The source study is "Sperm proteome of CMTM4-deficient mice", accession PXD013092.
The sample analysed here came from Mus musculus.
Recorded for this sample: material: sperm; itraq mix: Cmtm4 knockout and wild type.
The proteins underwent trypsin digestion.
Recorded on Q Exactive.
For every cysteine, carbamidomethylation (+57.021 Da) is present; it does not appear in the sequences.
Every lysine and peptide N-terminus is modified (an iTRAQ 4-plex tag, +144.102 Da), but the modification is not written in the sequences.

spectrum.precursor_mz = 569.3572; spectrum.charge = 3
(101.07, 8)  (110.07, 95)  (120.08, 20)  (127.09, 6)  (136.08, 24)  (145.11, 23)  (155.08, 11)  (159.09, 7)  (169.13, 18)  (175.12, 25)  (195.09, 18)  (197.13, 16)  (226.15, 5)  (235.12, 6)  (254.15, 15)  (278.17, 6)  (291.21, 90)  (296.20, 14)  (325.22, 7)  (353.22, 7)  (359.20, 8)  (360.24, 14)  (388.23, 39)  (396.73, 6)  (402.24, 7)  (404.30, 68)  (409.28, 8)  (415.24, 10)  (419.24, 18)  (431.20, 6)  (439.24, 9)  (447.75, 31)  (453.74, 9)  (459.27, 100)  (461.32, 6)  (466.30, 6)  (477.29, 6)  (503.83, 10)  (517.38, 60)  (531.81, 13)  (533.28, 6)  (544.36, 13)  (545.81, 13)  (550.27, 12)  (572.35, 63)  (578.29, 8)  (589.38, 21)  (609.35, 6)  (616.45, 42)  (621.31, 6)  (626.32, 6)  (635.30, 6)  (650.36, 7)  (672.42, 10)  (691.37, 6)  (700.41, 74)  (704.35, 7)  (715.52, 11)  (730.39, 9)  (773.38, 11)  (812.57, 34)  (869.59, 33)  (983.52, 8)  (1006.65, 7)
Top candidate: SGVALQHGPVVLLK, confident, 99%
Mods: only the fixed ones; Chemical formula: C73[13C]6H136N20[15N]2O19; Mass error: +0.2 ppm; Cleavages seen: 11 of 13; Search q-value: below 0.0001
Annotated peaks: 459.27 is b4+, 110.07 is imm H, 291.21 is y1+, 700.41 is b6+, 404.30 is y2+, 572.35 is b5+, 517.38 is y3+, 616.45 is y4+, 388.23 is b3+, 812.57 is y6+, 869.59 is y7+, 447.75 is b8++, 145.11 is tag ion, 169.13 is internal PV-CO, 195.09 is internal HG, 419.24 is b7++, 197.13 is internal PV, 254.15 is internal GPV, 360.24 is a3+, 296.20 is internal PVV, 544.36 is a5+, 545.81 is b10++, 715.52 is y5+, 155.08 is internal GP, 503.83 is y8++, 672.42 is a6+, 439.24 is b8-NH3++, 101.07 is imm Q, 409.28 is internal PVVL, 1006.65 is y8+, 353.22 is internal GPVV, 127.09 is internal GP-CO